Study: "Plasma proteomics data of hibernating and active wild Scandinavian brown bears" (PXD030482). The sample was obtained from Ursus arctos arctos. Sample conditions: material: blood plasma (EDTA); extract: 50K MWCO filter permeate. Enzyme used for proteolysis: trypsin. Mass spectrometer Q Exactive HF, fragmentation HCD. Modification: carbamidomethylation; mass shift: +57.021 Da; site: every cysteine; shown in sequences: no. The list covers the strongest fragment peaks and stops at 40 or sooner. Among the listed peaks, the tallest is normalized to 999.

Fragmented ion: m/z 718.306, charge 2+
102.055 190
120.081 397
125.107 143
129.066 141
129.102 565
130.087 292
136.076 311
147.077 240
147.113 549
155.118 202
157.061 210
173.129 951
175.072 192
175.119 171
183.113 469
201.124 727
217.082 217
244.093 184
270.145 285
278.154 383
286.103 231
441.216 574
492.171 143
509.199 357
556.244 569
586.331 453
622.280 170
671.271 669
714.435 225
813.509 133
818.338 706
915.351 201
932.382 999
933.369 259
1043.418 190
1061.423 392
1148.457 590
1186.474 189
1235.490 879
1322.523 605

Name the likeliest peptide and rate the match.
LSSSENFDDYMK
Probability: 99%

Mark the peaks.
102.055 imm. E, 120.081 imm. F, 129.102 y1-H2O, 130.087 y1-NH3, 136.076 imm. Y, 147.077 internal SS-CO, 147.113 y1, 157.061 internal SS-H2O, 173.129 a2, 175.072 internal SS, 183.113 b2-H2O, 201.124 b2, 217.082 internal SE, 244.093 internal EN, 270.145 b3-H2O, 278.154 y2, 441.216 y3, 492.171 internal NFDD, 556.244 y4, 671.271 y5, 818.338 y6, 915.351 y7-NH3, 932.382 y7, 1043.418 y8-H2O, 1061.423 y8, 1148.457 y9, 1235.490 y10, 1322.523 y11

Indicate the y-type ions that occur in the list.
y1, y2, y3, y4, y5, y6, y7, y8, y9, y10 and y11.